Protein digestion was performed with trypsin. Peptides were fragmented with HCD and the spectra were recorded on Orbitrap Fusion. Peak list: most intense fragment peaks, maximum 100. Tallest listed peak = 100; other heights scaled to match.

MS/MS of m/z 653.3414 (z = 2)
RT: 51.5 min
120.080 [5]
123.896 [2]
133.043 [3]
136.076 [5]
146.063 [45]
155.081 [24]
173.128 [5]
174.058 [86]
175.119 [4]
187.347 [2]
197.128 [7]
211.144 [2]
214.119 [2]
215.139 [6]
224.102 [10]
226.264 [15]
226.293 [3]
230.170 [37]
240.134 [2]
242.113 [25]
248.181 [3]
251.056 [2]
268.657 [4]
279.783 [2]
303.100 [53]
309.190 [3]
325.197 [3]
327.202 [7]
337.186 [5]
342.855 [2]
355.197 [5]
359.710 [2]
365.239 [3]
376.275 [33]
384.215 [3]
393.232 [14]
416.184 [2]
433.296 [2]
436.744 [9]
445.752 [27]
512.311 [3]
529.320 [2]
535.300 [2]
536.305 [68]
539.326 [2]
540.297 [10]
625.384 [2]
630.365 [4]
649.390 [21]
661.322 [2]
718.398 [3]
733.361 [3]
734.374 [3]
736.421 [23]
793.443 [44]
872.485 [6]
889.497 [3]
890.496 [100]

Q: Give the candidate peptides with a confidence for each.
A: [Acetyl]-MEIPGSLC[Carbamidomethyl]K[TMT6plex]
Conf.: 99%

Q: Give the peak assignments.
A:
m/z 133.043: immonium C(cam)
m/z 146.063: a_1
m/z 155.081: internal-PG
m/z 174.058: b_1
m/z 211.144: internal-IP
m/z 224.102: internal-PGS-H2O
m/z 230.170: whole tag
m/z 242.113: internal-PGS
m/z 303.100: b_2
m/z 355.197: internal-IPGS
m/z 359.710: y_4-H2O++
m/z 376.275: y_1
m/z 416.184: b_3
m/z 436.744: y_6-H2O++
m/z 445.752: y_6++
m/z 536.305: y_2
m/z 649.390: y_3
m/z 736.421: y_4
m/z 793.443: y_5
m/z 872.485: y_6-H2O
m/z 890.496: y_6

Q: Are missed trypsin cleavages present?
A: No missed cleavages.